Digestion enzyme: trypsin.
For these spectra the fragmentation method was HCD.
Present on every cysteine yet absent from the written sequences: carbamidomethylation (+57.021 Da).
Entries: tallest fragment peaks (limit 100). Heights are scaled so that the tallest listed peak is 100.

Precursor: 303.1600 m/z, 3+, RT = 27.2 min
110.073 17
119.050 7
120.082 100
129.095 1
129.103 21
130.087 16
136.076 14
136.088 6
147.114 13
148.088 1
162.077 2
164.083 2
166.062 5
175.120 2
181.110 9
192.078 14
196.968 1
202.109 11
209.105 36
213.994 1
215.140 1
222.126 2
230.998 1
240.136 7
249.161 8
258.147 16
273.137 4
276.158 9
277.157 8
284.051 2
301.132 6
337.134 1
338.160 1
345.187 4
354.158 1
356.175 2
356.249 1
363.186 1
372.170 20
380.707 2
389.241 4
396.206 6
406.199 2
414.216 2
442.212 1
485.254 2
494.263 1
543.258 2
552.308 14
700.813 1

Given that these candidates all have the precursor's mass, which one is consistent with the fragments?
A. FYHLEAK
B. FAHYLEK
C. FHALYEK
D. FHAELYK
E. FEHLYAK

It's B: FAHYLEK. How many b and y ions does each candidate match? 2 for A, 7 for B, 5 for C, 4 for D and 2 for E.

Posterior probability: 90%
Fragment annotation: 110.073 = immonium H | 120.082 = immonium F | 129.103 = y1-H2O | 130.087 = y1-NH3 | 136.076 = immonium Y | 147.114 = y1 | 181.110 = AH-CO internal | 209.105 = AH internal | 249.161 = YL-CO internal | 258.147 = y2-H2O | 273.137 = HY-CO internal | 276.158 = y2 | 277.157 = YL internal | 301.132 = HY internal | 338.160 = b3-H2O | 345.187 = y5++ | 356.175 = b3 | 372.170 = AHY internal | 380.707 = y6++ | 389.241 = y3 | 406.199 = YLE internal | 414.216 = HYL internal | 485.254 = AHYL internal | 543.258 = HYLE internal | 552.308 = y4